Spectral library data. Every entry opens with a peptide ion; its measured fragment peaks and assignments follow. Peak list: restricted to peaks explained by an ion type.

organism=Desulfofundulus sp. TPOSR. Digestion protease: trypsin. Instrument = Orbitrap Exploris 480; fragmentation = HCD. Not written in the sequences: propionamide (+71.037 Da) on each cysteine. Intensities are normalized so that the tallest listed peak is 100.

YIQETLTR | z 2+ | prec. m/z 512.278
101.071; 9 <Imm-Q>
136.076; 52 <Imm-Y>
175.120; 9 <y1>
249.161; 57 <a2>
276.169; 7 <y2>
277.155; 7 <b2>
365.199; 17 <y6-H2O++>
374.205; 3 <y6++>
389.253; 3 <y3>
490.301; 16 <y4>
619.344; 30 <y5>
729.389; 7 <y6-H2O>
730.377; 15 <b6-H2O>
747.403; 100 <y6>
860.495; 10 <y7>
Estimated confidence: 99%

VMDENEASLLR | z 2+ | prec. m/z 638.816
104.054; 13 <Imm-M>
175.120; 37 <y1>
203.123; 63 <a2>
231.118; 15 <b2>
346.146; 10 <b3>
488.320; 15 <y4>
559.358; 26 <y5>
688.397; 18 <y6>
802.447; 32 <y7>
931.482; 36 <y8>
1029.491; 8 <y9-NH3>
1046.519; 100 <y9>
1177.554; 22 <y10>
Estimated confidence: 99%

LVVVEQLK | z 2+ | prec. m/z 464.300
101.071; 2 <Imm-Q>
129.103; 3 <y1-H2O>
147.114; 3 <y1>
171.150; 9 <int VV-CO>
185.166; 82 <a2>
199.145; 9 <int VV>
201.125; 6 <int VE-CO>
213.161; 37 <b2>
229.119; 8 <int VE>
258.109; 6 <int EQ>
260.198; 5 <y2>
312.228; 3 <b3>
328.189; 3 <int VVE>
357.178; 7 <int VEQ>
370.246; 3 <y3-H2O>
388.256; 7 <y3>
456.247; 10 <int VVEQ>
470.262; 4 <int VEQL>
499.291; 6 <y4-H2O>
517.300; 21 <y4>
616.369; 34 <y5>
715.438; 100 <y6>
Estimated confidence: 99%